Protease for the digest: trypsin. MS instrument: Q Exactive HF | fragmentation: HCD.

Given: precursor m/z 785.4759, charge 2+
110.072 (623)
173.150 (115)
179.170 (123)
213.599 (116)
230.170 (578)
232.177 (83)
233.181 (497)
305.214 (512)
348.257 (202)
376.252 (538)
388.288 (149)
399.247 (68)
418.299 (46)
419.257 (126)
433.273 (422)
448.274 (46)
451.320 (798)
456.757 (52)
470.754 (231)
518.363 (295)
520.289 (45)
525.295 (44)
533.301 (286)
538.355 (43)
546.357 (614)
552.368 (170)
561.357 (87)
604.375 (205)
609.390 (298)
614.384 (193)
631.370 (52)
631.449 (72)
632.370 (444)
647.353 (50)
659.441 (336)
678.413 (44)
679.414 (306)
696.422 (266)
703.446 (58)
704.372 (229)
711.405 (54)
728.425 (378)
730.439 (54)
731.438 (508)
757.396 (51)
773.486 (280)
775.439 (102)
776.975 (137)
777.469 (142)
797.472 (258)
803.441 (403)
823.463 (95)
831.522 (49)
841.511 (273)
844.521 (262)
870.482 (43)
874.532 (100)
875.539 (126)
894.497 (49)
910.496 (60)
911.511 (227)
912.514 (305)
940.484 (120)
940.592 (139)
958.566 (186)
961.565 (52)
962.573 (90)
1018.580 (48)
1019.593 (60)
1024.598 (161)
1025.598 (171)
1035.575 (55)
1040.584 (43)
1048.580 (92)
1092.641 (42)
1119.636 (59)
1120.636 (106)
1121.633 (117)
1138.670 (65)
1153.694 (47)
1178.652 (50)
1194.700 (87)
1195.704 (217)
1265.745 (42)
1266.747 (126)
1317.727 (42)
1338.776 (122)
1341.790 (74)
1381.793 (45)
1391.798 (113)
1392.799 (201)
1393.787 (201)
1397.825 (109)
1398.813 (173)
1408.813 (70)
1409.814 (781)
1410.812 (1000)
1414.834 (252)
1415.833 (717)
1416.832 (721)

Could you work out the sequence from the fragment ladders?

For the precursor at m/z 785.4759 in charge state 2+, the neutral mass is 1568.937 Da.

The y-ion series, read from the C-terminus, with a start of 19.018 (water plus a proton):
y1 451.320: +432.302 = K(+304.21)
y2 552.368: +101.048 = T
y3 609.390: +57.022 = G
y4 696.422: +87.032 = S
y5 797.472: +101.050 = T
y6 911.511: +114.039 = N
y7 1024.598: +113.087 = L/I
y9 1194.700: +170.102 = perhaps A + V, or G + L/I (order unknown)
Going from the last y ion to the whole peptide (MH+): 375.24 = A with the terminal +304.21

b ladder (N-terminus first), start = proton (1.007):
b1 376.252: +375.245 = A with the terminal +304.21
b2 433.273: +57.021 = G
b3 546.357: +113.084 = L/I
b4 659.441: +113.084 = L/I
b5 773.486: +114.045 = N
b6 874.532: +101.046 = T
b7 961.565: +87.033 = S
b8 1018.580: +57.015 = G
b9 1119.636: +101.056 = T
The gap from the last b ion to the whole peptide (MH+, less water) is 432.30, which corresponds to K(+304.21)

Matched to [TMTpro]-AGLLNTSGTK[TMTpro], 1568.938 Da calc. Caveat: nothing in these steps tells L from I.

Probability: 0.99
Fragment matches:
- 305.214: intact tag
- 348.257: a(1)+
- 376.252: b(1)+
- 433.273: b(2)+
- 451.320: y(1)+
- 518.363: a(3)+
- 546.357: b(3)+
- 552.368: y(2)+
- 609.390: y(3)+
- 631.449: a(4)+
- 659.441: b(4)+
- 678.413: y(4)-H2O+
- 696.422: y(4)+
- 773.486: b(5)+
- 797.472: y(5)+
- 874.532: b(6)+
- 911.511: y(6)+
- 961.565: b(7)+
- 1018.580: b(8)+
- 1019.593: b(8)+ isotope
- 1024.598: y(7)+
- 1025.598: y(7)+ isotope
- 1119.636: b(9)+
- 1194.700: y(9)+